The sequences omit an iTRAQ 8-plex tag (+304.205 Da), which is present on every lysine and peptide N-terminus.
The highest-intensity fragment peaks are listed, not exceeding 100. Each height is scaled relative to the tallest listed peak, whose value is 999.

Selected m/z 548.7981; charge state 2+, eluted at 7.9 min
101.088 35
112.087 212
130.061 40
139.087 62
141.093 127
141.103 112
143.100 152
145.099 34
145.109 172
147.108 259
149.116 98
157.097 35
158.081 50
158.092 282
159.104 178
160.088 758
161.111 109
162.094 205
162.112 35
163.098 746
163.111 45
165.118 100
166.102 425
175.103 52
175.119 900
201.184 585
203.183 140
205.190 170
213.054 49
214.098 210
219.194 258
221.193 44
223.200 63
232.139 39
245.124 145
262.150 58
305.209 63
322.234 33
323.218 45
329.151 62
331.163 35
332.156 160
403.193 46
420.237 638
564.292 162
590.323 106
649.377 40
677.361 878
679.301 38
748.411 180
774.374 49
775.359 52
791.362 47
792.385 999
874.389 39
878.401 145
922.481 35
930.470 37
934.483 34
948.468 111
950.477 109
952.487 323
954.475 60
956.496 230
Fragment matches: 112.087 = Imm-R-17; 158.092 = y1-17; 175.119 = y1; 245.124 = y2-17; 262.150 = y2; 332.156 = y3-17; 403.193 = y4-17; 420.237 = b1; 564.292 = b3; 590.323 = y6; 677.361 = y7; 748.411 = b5; 922.481 = b7
Shortlist:
#1 DSGLASSR (confidence 98%)
Mods: only the fixed ones; Elemental formula: C37[13C]7H77N14[15N]O17; Error: -1.0 ppm; Intensity explained: 32%; Cleavages seen: 6 of 7; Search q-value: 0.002; Observed mass: 1095.582 Da; Residues whose order the peaks leave open: L4-A5

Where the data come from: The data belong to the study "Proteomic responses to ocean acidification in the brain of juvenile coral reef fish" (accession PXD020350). The sample originates from Acanthochromis polyacanthus. The sample: material: whole brain; time: juvenile, 5 weeks old; extract: protein, tryptic peptides, SCX fractionated; mixed channels: control and elevated CO2 (short-term, long-term, inter-generational) for sensitive and tolerant parental phenotypes. Proteolysis was carried out with trypsin. Instrument: Q Exactive HF.